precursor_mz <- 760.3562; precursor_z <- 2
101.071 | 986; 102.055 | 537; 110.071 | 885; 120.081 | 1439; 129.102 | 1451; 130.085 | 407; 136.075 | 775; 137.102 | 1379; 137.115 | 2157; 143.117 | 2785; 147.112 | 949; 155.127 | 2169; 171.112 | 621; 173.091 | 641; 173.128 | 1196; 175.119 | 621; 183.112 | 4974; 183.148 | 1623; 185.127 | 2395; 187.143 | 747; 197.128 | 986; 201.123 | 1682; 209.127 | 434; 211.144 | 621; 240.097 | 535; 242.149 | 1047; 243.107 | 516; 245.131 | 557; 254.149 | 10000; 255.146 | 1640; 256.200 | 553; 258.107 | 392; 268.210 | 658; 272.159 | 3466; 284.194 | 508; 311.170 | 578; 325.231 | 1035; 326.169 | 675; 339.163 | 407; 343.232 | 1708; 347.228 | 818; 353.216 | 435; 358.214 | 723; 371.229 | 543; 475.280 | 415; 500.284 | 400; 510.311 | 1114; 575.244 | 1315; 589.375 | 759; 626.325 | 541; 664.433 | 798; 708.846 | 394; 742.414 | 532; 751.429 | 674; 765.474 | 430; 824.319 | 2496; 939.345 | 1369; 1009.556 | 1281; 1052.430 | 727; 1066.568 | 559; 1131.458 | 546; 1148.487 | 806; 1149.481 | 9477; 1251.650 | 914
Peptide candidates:
- VTAVPLDSYC(+57.02)NDR(+10.01), 99%
Calculated monoisotopic mass: 1518.7012 Da
Precursor error: -2.2 ppm
Backbone bonds with an ion: 7 of 12
Protein match: Chromatin-remodeling ATPase INO80 (INO80, Q9ULG1)
Species: Homo sapiens
Residues whose order the peaks leave open: V1-T2, S8-D12
Labelled peaks:
136.075 imm Y
143.117 internal AV-CO
171.112 internal AV
173.091 internal TA
173.128 a(2)
183.112 b(2)-H2O
183.148 internal PL-CO
185.127 y(1)
197.128 internal VP
201.123 b(2)
211.144 internal PL
254.149 b(3)-H2O
272.159 b(3)
326.169 internal PLD
343.232 a(4)
353.216 b(4)-H2O
371.229 b(4)
575.244 y(9)(2+)
824.319 y(6)
939.345 y(7)
1052.430 y(8)
1149.481 y(9)

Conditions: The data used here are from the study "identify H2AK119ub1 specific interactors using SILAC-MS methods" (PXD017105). Organism(s): Homo sapiens. Conditions of this sample: strain: HEK293T; material: nuclear extract pull-down; extract: mononucleosome pull-down, in-gel digest; bait: H2AK119ub1 mononucleosome and unmodified H2A mononucleosome mixed. Digestion protease: trypsin. The mass spectrometer used was Q Exactive, with HCD as the fragmentation method.